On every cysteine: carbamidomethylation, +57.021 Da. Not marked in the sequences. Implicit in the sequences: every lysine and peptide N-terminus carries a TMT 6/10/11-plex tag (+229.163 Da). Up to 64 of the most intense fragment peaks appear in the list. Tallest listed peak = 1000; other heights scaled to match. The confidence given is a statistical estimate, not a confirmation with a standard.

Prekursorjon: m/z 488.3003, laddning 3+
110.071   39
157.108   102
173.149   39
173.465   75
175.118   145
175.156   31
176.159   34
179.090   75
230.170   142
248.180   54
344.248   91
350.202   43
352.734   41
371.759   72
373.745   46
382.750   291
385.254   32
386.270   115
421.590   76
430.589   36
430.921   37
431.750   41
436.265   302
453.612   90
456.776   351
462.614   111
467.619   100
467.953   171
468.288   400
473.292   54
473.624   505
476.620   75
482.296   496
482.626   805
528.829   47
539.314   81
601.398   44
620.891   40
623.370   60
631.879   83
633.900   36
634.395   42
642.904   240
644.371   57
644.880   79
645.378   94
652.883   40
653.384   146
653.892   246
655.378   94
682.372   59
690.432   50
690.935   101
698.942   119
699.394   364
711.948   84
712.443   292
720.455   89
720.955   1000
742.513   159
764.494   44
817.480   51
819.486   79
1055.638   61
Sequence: unidentified
Measured neutral mass: 1461.879 Da

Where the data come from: Taxon: Thermochaetoides thermophila. The digest was prepared with trypsin. Instrument used: Q Exactive Plus. Fragmentation used: HCD.